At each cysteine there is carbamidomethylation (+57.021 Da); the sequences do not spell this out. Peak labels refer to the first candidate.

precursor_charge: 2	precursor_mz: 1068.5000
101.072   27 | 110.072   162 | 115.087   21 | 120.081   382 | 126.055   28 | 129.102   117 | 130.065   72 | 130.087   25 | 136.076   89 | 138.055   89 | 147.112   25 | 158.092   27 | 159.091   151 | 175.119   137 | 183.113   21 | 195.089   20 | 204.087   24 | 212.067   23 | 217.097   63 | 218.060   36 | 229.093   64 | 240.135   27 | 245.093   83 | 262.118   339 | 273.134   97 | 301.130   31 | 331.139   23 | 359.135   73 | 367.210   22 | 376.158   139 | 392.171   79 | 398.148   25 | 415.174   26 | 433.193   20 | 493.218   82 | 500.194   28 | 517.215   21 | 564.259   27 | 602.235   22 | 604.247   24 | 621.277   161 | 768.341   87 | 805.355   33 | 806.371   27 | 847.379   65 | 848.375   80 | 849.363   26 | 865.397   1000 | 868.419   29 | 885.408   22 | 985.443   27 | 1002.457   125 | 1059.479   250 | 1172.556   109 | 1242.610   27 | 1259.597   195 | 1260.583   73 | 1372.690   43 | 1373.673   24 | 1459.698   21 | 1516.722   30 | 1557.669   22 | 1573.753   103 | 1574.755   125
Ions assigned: 175.119 is y1, 392.171 is y3, 493.218 is y4, 564.259 is y5, 621.277 is y6, 768.341 is y7, 865.397 is y8, 1002.457 is y9, 1059.479 is y10, 1172.556 is y11, 1259.597 is y12, 1372.690 is y13, 1459.698 is y14, 1516.722 is y15, 1573.753 is y16, 262.118 is b2, 376.158 is b3, 158.092 is y1-NH3, 604.247 is y6-NH3, 847.379 is y8-H2O, 848.375 is y8-NH3, 985.443 is y9-NH3, 245.093 is b2-NH3, 359.135 is b3-NH3, 602.235 is b5-NH3, 195.089 is GH internal, 218.060 is GC internal, 229.093 is NN internal, 273.134 is NW-CO internal, 301.130 is NW internal, 415.174 is NNW internal, 110.072 is Imm-H, 120.081 is Imm-F, 159.091 is Imm-W, 1574.755 is y16 13C
Ranked matches:
1. FNNWGGSLSLGHPFGATGCR as its M+1 isotope (90%)
PTMs: only the fixed ones | Molecular formula: C94H135N29O27S | Theoretical neutral mass: 2133.9803 Da | Explained intensity: 80% | Observed mass: 2134.985 Da (M+1 peak) | Order taken from the database: F1-N2, G18-C19

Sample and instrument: Sample species: Homo sapiens. Sample conditions: strain: HUVEC (primary human umbilical vein endothelial cells); material: endothelial cells; treatment: interleukin 1-beta; extract: cytoplasmic fraction; method: Q Exactive, data-dependent acquisition, label-free. Digestion enzyme: trypsin. Peptides were fragmented with HCD.